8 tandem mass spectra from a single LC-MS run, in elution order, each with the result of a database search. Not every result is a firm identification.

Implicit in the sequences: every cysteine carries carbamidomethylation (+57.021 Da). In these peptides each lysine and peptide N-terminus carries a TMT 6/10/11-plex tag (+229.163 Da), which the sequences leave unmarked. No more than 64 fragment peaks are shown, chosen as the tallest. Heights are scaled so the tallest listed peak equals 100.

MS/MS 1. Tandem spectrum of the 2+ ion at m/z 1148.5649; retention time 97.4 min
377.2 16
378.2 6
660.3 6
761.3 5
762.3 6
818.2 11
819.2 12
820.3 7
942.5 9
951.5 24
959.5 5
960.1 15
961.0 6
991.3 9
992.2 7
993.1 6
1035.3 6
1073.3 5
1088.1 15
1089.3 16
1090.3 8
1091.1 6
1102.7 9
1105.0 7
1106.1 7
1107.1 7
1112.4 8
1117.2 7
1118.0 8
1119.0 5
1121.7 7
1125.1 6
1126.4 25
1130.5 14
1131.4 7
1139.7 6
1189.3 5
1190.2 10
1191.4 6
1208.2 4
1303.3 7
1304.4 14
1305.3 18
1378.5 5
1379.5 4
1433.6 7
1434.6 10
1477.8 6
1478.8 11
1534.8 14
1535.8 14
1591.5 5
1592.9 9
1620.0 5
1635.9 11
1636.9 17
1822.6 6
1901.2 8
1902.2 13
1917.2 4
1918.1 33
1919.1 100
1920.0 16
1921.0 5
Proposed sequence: FPWTTEN(deam)TGNVNQQCIR via the M+1 peak
Confidence in the match: 0.50
Alternative assignments: FPWTTENTGN(deam)VNQQCIR via the M+1 peak (0.25)
Fragment annotation, assuming the first:
377.2 16 b1+
378.2 6 b1+ isotope
660.3 6 b3+
761.3 5 b4+
762.3 6 unknown
818.2 11 y6+
819.2 12 unknown
820.3 7 unknown
942.5 9 unknown
951.5 24 unknown
959.5 5 unknown
960.1 15 y16++
961.0 6 unknown
991.3 9 b6+
992.2 7 b6+ isotope
993.1 6 unknown
1035.3 6 unknown
1073.3 5 unknown
1088.1 15 y9+ or b7-H2O+
1089.3 16 b7-NH3+
1090.3 8 b7-NH3+ isotope
1091.1 6 unknown
1102.7 9 unknown
1105.0 7 unknown
1106.1 7 unknown
1107.1 7 unknown
1112.4 8 unknown
1117.2 7 unknown
1118.0 8 unknown
1119.0 5 unknown
1121.7 7 unknown
1125.1 6 unknown
1126.4 25 unknown
1130.5 14 unknown
1131.4 7 unknown
1139.7 6 unknown
1189.3 5 unknown
1190.2 10 unknown
1191.4 6 unknown
1208.2 4 unknown
1303.3 7 unknown
1304.4 14 y11+
1305.3 18 unknown
1378.5 5 b10+
1379.5 4 b10+ isotope
1433.6 7 y12+
1434.6 10 unknown
1477.8 6 b11+
1478.8 11 unknown
1534.8 14 y13+
1535.8 14 y13+ isotope
1591.5 5 b12+
1592.9 9 unknown
1620.0 5 unknown
1635.9 11 y14+
1636.9 17 unknown
1822.6 6 unknown
1901.2 8 unknown
1902.2 13 unknown
1917.2 4 unknown
1918.1 33 unknown
1919.1 100 y16+
1920.0 16 y16+ isotope
1921.0 5 unknown

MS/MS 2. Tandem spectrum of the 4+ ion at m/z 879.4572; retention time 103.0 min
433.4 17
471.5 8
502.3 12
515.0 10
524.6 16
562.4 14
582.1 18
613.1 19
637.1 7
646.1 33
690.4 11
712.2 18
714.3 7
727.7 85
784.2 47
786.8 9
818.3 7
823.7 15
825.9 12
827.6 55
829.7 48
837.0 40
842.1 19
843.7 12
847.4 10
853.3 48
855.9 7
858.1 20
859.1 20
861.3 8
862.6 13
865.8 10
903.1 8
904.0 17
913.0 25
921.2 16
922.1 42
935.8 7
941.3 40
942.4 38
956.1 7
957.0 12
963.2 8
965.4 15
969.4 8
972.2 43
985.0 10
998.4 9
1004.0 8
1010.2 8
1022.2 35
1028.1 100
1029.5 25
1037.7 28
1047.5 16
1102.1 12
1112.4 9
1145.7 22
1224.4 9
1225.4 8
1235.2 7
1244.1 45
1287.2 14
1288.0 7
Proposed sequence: QGSPDQVSPVSEMTSTSLYQDKQEGK via the M+1 peak
Confidence in the match: 0.98
Alternative assignments: none in contention
Fragment annotation:
433.4 17 unknown
471.5 8 unknown
502.3 12 unknown
515.0 10 unknown
524.6 16 unknown
562.4 14 y3+
582.1 18 b4-NH3+ or y6++
613.1 19 unknown
637.1 7 unknown
646.1 33 unknown
690.4 11 y4+
712.2 18 unknown
714.3 7 b5+
727.7 85 unknown
784.2 47 unknown
786.8 9 unknown
818.3 7 unknown
823.7 15 unknown
825.9 12 unknown
827.6 55 b14-H2O++ or y10++
829.7 48 y18+++
837.0 40 b14++
842.1 19 b6+
843.7 12 unknown
847.4 10 unknown
853.3 48 unknown
855.9 7 unknown
858.1 20 unknown
859.1 20 unknown
861.3 8 unknown
862.6 13 unknown
865.8 10 unknown
903.1 8 unknown
904.0 17 unknown
913.0 25 unknown
921.2 16 unknown
922.1 42 unknown
935.8 7 unknown
941.3 40 b7+
942.4 38 unknown
956.1 7 unknown
957.0 12 unknown
963.2 8 unknown
965.4 15 b17-H2O++
969.4 8 unknown
972.2 43 y13++
985.0 10 unknown
998.4 9 unknown
1004.0 8 unknown
1010.2 8 b8-H2O+
1022.2 35 unknown
1028.1 100 unknown
1029.5 25 unknown
1037.7 28 y14++
1047.5 16 y5+
1102.1 12 y15++
1112.4 9 b19++
1145.7 22 y16++
1224.4 9 b10+
1225.4 8 b10+ isotope
1235.2 7 unknown
1244.1 45 y18++
1287.2 14 y19++
1288.0 7 unknown

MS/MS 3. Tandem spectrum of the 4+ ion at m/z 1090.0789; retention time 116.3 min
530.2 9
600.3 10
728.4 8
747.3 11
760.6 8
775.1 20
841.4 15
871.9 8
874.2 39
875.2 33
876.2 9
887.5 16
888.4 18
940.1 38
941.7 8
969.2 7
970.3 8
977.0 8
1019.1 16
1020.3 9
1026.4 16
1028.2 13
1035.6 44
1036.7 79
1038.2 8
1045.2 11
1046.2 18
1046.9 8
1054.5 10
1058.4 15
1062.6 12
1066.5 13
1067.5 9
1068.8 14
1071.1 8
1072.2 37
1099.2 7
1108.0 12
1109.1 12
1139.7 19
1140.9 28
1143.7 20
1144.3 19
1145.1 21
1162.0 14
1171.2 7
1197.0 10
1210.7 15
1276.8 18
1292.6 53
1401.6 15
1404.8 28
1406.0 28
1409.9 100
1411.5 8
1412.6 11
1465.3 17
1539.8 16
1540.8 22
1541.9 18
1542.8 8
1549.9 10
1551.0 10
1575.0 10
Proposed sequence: GQDSEQPQAQLQPEAQLHAPAQPQPQLQLQLQSHK via the M+2 peak
Confidence in the match: 0.85
Alternative assignments: none in contention
Fragment annotation:
530.2 9 b3+
600.3 10 y3+
728.4 8 y4+ or b5-H2O+
747.3 11 unknown
760.6 8 unknown
775.1 20 y11++
841.4 15 y5+
871.9 8 unknown
874.2 39 b6+
875.2 33 unknown
876.2 9 unknown
887.5 16 unknown
888.4 18 unknown
940.1 38 unknown
941.7 8 unknown
969.2 7 unknown
970.3 8 unknown
977.0 8 unknown
1019.1 16 unknown
1020.3 9 unknown
1026.4 16 unknown
1028.2 13 unknown
1035.6 44 y16++
1036.7 79 unknown
1038.2 8 unknown
1045.2 11 unknown
1046.2 18 unknown
1046.9 8 unknown
1054.5 10 unknown
1058.4 15 unknown
1062.6 12 unknown
1066.5 13 unknown
1067.5 9 unknown
1068.8 14 unknown
1071.1 8 y17++
1072.2 37 unknown
1099.2 7 b18-H2O++
1108.0 12 b18++
1109.1 12 unknown
1139.7 19 y18++
1140.9 28 unknown
1143.7 20 b19++
1144.3 19 unknown
1145.1 21 unknown
1162.0 14 unknown
1171.2 7 unknown
1197.0 10 unknown
1210.7 15 y8+
1276.8 18 unknown
1292.6 53 unknown
1401.6 15 unknown
1404.8 28 unknown
1406.0 28 unknown
1409.9 100 unknown
1411.5 8 b11+
1412.6 11 unknown
1465.3 17 unknown
1539.8 16 b12+
1540.8 22 unknown
1541.9 18 unknown
1542.8 8 unknown
1549.9 10 unknown
1551.0 10 unknown
1575.0 10 unknown

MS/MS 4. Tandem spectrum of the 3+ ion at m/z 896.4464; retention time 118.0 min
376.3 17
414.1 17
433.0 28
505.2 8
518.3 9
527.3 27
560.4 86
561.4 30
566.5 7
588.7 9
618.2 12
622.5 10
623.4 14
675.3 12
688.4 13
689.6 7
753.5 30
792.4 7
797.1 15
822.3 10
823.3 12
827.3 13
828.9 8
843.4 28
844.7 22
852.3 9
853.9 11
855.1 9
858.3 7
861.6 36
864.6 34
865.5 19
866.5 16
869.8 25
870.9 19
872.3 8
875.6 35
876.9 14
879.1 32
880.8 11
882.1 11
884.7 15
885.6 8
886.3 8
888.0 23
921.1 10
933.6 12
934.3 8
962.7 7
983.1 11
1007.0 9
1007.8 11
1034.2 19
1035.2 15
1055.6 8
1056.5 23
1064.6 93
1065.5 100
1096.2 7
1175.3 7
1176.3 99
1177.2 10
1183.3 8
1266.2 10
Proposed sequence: YREAN(deam)GLPIMESNCFDPSK
Confidence in the match: 0.85
Alternative assignments: none in contention
Fragment annotation:
376.3 17 y1+
414.1 17 unknown
433.0 28 b5++
505.2 8 unknown
518.3 9 unknown
527.3 27 unknown
560.4 86 y3+
561.4 30 y3+ isotope
566.5 7 b8++
588.7 9 unknown
618.2 12 unknown
622.5 10 unknown
623.4 14 unknown
675.3 12 y4+
688.4 13 b10++
689.6 7 unknown
753.5 30 unknown
792.4 7 unknown
797.1 15 unknown
822.3 10 y5+
823.3 12 unknown
827.3 13 y12++
828.9 8 unknown
843.4 28 unknown
844.7 22 b13-H2O++
852.3 9 unknown
853.9 11 b13++
855.1 9 unknown
858.3 7 unknown
861.6 36 unknown
864.6 34 b5+
865.5 19 b5+ isotope
866.5 16 unknown
869.8 25 unknown
870.9 19 unknown
872.3 8 unknown
875.6 35 unknown
876.9 14 unknown
879.1 32 unknown
880.8 11 unknown
882.1 11 unknown
884.7 15 unknown
885.6 8 unknown
886.3 8 unknown
888.0 23 unknown
921.1 10 unknown
933.6 12 b14++
934.3 8 unknown
962.7 7 unknown
983.1 11 unknown
1007.0 9 b15++
1007.8 11 unknown
1034.2 19 unknown
1035.2 15 unknown
1055.6 8 b16-H2O++
1056.5 23 unknown
1064.6 93 b16++
1065.5 100 unknown
1096.2 7 unknown
1175.3 7 unknown
1176.3 99 unknown
1177.2 10 unknown
1183.3 8 unknown
1266.2 10 unknown

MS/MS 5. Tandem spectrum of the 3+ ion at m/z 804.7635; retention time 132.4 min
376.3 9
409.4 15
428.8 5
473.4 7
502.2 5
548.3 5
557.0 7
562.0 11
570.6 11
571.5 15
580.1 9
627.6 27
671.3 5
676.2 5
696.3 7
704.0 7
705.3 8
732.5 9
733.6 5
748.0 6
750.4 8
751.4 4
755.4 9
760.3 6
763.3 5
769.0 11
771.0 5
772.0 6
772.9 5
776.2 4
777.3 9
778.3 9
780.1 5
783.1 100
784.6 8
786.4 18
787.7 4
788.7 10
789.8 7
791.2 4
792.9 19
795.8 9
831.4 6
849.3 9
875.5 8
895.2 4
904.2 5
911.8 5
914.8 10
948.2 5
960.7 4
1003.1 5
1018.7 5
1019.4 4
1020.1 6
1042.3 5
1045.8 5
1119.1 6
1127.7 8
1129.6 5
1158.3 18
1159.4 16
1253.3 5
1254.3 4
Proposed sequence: GMEEEPTHLPLVVCVDK via the M+1 peak
Confidence in the match: 0.99
Alternative assignments: none in contention
Fragment annotation:
376.3 9 y1+
409.4 15 unknown
428.8 5 unknown
473.4 7 unknown
502.2 5 unknown
548.3 5 unknown
557.0 7 unknown
562.0 11 unknown
570.6 11 b8++
571.5 15 unknown
580.1 9 y8++
627.6 27 b9++ or y9-H2O++
671.3 5 unknown
676.2 5 b4+
696.3 7 unknown
704.0 7 unknown
705.3 8 y10++
732.5 9 b11++
733.6 5 unknown
748.0 6 unknown
750.4 8 y4+
751.4 4 y4+ isotope
755.4 9 y11++
760.3 6 unknown
763.3 5 unknown
769.0 11 unknown
771.0 5 unknown
772.0 6 unknown
772.9 5 unknown
776.2 4 unknown
777.3 9 a5+
778.3 9 unknown
780.1 5 unknown
783.1 100 unknown
784.6 8 unknown
786.4 18 unknown
787.7 4 unknown
788.7 10 unknown
789.8 7 unknown
791.2 4 unknown
792.9 19 unknown
795.8 9 unknown
831.4 6 unknown
849.3 9 y5+
875.5 8 unknown
895.2 4 unknown
904.2 5 unknown
911.8 5 unknown
914.8 10 unknown
948.2 5 unknown
960.7 4 unknown
1003.1 5 unknown
1018.7 5 unknown
1019.4 4 unknown
1020.1 6 unknown
1042.3 5 unknown
1045.8 5 unknown
1119.1 6 unknown
1127.7 8 unknown
1129.6 5 unknown
1158.3 18 y8+
1159.4 16 y8+ isotope
1253.3 5 unknown
1254.3 4 unknown

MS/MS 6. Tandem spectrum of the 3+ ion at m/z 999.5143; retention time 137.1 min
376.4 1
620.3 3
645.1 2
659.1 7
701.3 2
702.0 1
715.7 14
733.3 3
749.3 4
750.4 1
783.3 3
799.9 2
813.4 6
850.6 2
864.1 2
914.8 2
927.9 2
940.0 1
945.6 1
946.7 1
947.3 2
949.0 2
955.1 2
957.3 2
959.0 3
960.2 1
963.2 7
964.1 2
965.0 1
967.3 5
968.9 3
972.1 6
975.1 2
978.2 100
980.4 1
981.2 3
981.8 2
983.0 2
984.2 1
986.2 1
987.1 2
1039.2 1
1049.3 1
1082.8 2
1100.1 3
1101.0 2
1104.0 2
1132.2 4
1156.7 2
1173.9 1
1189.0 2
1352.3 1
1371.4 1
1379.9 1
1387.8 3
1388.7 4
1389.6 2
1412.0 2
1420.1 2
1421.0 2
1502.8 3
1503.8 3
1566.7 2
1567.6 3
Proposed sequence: CTELPEKLPVTTEM(ox)VECSLER via the M+1 peak
Confidence in the match: 0.85
Alternative assignments: none in contention
Fragment annotation:
376.4 1 unknown
620.3 3 b3+
645.1 2 unknown
659.1 7 unknown
701.3 2 unknown
702.0 1 unknown
715.7 14 b8++
733.3 3 b4+
749.3 4 unknown
750.4 1 unknown
783.3 3 unknown
799.9 2 unknown
813.4 6 unknown
850.6 2 unknown
864.1 2 b11++
914.8 2 unknown
927.9 2 unknown
940.0 1 unknown
945.6 1 unknown
946.7 1 unknown
947.3 2 unknown
949.0 2 unknown
955.1 2 unknown
957.3 2 unknown
959.0 3 unknown
960.2 1 unknown
963.2 7 unknown
964.1 2 unknown
965.0 1 unknown
967.3 5 unknown
968.9 3 unknown
972.1 6 unknown
975.1 2 unknown
978.2 100 unknown
980.4 1 unknown
981.2 3 unknown
981.8 2 unknown
983.0 2 unknown
984.2 1 unknown
986.2 1 unknown
987.1 2 unknown
1039.2 1 unknown
1049.3 1 unknown
1082.8 2 unknown
1100.1 3 unknown
1101.0 2 unknown
1104.0 2 unknown
1132.2 4 y17++
1156.7 2 unknown
1173.9 1 unknown
1189.0 2 unknown
1352.3 1 unknown
1371.4 1 unknown
1379.9 1 unknown
1387.8 3 unknown
1388.7 4 unknown
1389.6 2 unknown
1412.0 2 unknown
1420.1 2 unknown
1421.0 2 unknown
1502.8 3 unknown
1503.8 3 unknown
1566.7 2 y13+
1567.6 3 unknown

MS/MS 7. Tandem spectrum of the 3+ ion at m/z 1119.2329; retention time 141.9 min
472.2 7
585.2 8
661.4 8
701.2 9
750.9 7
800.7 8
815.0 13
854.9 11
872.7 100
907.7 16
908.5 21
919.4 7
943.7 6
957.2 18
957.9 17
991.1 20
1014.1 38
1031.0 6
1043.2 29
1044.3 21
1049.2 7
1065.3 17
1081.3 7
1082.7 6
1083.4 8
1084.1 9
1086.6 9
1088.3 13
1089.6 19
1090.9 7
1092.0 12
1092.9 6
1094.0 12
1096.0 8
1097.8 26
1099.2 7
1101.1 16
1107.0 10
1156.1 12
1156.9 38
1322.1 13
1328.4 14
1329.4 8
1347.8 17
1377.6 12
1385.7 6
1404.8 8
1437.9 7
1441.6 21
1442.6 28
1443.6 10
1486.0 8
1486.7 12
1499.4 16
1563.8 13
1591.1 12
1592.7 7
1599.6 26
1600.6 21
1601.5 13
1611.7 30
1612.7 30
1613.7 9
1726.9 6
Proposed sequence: ELLQSQDVKEDAVLCCSMELQSTGR via the M+1 peak
Confidence in the match: 0.98
Alternative assignments: none in contention
Fragment annotation:
472.2 7 b2+
585.2 8 b3+
661.4 8 y6+
701.2 9 unknown
750.9 7 b9++
800.7 8 unknown
815.0 13 b10++
854.9 11 y15-H2O++
872.7 100 b11++
907.7 16 unknown
908.5 21 b12++
919.4 7 y16-H2O++
943.7 6 unknown
957.2 18 unknown
957.9 17 b13++
991.1 20 unknown
1014.1 38 b14++
1031.0 6 unknown
1043.2 29 unknown
1044.3 21 unknown
1049.2 7 unknown
1065.3 17 unknown
1081.3 7 unknown
1082.7 6 unknown
1083.4 8 unknown
1084.1 9 unknown
1086.6 9 unknown
1088.3 13 unknown
1089.6 19 unknown
1090.9 7 unknown
1092.0 12 unknown
1092.9 6 unknown
1094.0 12 b15++
1096.0 8 unknown
1097.8 26 unknown
1099.2 7 unknown
1101.1 16 unknown
1107.0 10 y17++
1156.1 12 unknown
1156.9 38 y18++
1322.1 13 unknown
1328.4 14 y11+
1329.4 8 y11+ isotope
1347.8 17 b19++
1377.6 12 unknown
1385.7 6 y22++
1404.8 8 unknown
1437.9 7 unknown
1441.6 21 y12+
1442.6 28 y23++
1443.6 10 unknown
1486.0 8 unknown
1486.7 12 unknown
1499.4 16 unknown
1563.8 13 unknown
1591.1 12 b24++
1592.7 7 unknown
1599.6 26 unknown
1600.6 21 unknown
1601.5 13 unknown
1611.7 30 y14+
1612.7 30 y14+ isotope
1613.7 9 unknown
1726.9 6 unknown

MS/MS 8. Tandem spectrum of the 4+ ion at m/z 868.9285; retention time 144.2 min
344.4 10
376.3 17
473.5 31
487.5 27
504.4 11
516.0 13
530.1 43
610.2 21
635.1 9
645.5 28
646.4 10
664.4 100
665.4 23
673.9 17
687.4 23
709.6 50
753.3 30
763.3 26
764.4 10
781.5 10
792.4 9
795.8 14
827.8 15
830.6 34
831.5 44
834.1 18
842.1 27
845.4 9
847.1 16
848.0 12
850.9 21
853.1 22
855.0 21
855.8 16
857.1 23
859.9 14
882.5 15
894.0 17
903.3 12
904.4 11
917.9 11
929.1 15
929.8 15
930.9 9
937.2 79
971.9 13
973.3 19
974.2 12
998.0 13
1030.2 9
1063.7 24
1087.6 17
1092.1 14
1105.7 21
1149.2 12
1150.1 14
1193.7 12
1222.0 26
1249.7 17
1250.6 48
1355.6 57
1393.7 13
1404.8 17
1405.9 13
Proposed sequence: RITDVMICAGASGVSSCMGDSGGPLVCQK via the M+1 peak
Confidence in the match: 0.99
Alternative assignments: none in contention
Fragment annotation:
344.4 10 unknown
376.3 17 y1+
473.5 31 b6++
487.5 27 unknown
504.4 11 y2+
516.0 13 y7++
530.1 43 b7++
610.2 21 unknown
635.1 9 unknown
645.5 28 b9++ or y10++
646.4 10 unknown
664.4 100 y3+
665.4 23 y3+ isotope
673.9 17 b10++ or y11++
687.4 23 unknown
709.6 50 b11++
753.3 30 b12++
763.3 26 y4+
764.4 10 y4+ isotope
781.5 10 b13++
792.4 9 unknown
795.8 14 unknown
827.8 15 unknown
830.6 34 b14++
831.5 44 unknown
834.1 18 unknown
842.1 27 unknown
845.4 9 unknown
847.1 16 unknown
848.0 12 unknown
850.9 21 unknown
853.1 22 unknown
855.0 21 unknown
855.8 16 unknown
857.1 23 unknown
859.9 14 unknown
882.5 15 unknown
894.0 17 unknown
903.3 12 unknown
904.4 11 unknown
917.9 11 b16++
929.1 15 unknown
929.8 15 unknown
930.9 9 unknown
937.2 79 unknown
971.9 13 unknown
973.3 19 unknown
974.2 12 unknown
998.0 13 b17++
1030.2 9 unknown
1063.7 24 y19++ or b18++
1087.6 17 y8+
1092.1 14 y20++ or b19++
1105.7 21 unknown
1149.2 12 unknown
1150.1 14 unknown
1193.7 12 unknown
1222.0 26 b22++
1249.7 17 unknown
1250.6 48 unknown
1355.6 57 b25++
1393.7 13 unknown
1404.8 17 b26++
1405.9 13 unknown

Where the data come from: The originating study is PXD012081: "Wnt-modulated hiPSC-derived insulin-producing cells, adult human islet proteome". Species sampled: Homo sapiens. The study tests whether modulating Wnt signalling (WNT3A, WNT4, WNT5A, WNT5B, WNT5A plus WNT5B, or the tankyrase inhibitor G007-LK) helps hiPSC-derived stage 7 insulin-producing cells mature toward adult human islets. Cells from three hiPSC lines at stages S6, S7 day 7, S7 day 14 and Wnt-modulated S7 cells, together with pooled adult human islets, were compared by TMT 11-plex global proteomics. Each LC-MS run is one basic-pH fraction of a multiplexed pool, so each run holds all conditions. Sample details: run type: fraction series; material: hiPSC-derived pancreatic endocrine cells and adult pancreatic islets (mixed in TMT pool); extract: basic pH reversed-phase peptide fraction. Proteolysis: trypsin. The spectra come from Orbitrap Fusion, and fragmentation was by CID. Fragment tolerance: 0.5 m/z.